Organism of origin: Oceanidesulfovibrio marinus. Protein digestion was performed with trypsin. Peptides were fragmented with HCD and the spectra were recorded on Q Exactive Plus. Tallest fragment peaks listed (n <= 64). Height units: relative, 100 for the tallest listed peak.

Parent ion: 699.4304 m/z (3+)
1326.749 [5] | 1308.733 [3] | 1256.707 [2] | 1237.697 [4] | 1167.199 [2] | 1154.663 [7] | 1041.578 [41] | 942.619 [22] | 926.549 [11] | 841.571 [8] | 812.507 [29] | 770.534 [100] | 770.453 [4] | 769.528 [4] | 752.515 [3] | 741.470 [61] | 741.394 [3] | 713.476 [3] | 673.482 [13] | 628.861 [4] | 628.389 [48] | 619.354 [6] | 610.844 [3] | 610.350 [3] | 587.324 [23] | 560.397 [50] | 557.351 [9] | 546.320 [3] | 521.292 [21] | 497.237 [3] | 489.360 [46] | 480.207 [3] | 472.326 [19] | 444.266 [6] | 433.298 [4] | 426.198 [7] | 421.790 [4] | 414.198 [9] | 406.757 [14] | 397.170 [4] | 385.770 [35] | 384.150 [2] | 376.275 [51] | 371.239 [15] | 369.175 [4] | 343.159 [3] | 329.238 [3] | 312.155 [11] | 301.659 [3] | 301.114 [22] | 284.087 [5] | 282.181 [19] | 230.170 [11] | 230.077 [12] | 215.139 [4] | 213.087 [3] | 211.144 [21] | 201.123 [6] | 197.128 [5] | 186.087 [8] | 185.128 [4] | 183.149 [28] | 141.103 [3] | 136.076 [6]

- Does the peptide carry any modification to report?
  Yes. On the peptide: a TMT 6/10/11-plex tag on the N-terminus and a TMT 6/10/11-plex tag on K16.

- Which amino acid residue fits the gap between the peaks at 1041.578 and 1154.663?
  Taking the difference yields 113.085, in agreement with leucine or isoleucine (L/I), residue mass 113.084.

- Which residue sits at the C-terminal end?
  Lysine, symbol K.

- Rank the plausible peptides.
  - [TMT6plex]-VDLALANDITAPLAIK[TMT6plex] (0.99)

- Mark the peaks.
  internal-PL-CO = 183.15, internal-LA = 185.13, internal-AN = 186.09, internal-IT-H2O = 197.13, internal-PL = 211.14, internal-IT = 215.14, internal-ND = 230.08, whole tag = 230.17, internal-APL = 282.18, internal-AND = 301.11, b1 = 329.24, internal-NDI = 343.16, y1 = 376.28, y5++ = 385.77, internal-LAND = 414.20, b2 = 444.27, y2 = 489.36, b3 = 557.35, y3 = 560.40, b4 = 628.39, y4 = 673.48, a5 = 713.48, b5 = 741.47, y5 = 770.53, b6 = 812.51, y6 = 841.57, b7 = 926.55, y7 = 942.62, b8 = 1041.58, b9 = 1154.66, b10-H2O = 1237.70, b11-H2O = 1308.73, b11 = 1326.75

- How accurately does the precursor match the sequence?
  Since the calculated m/z is 699.4292, the error works out to +1.7 ppm.

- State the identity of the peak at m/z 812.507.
  The identity of the m/z 812.507 peak is b6: the first 6 residues (VDLALA), charge 1+.

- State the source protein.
  3-isopropylmalate dehydratase large subunit (leuC, A0A6P1ZH56), residues 29 to 44.

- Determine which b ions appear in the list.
  b1, b2, b3, b4, b5, b6, b7, b8, b9 and b11.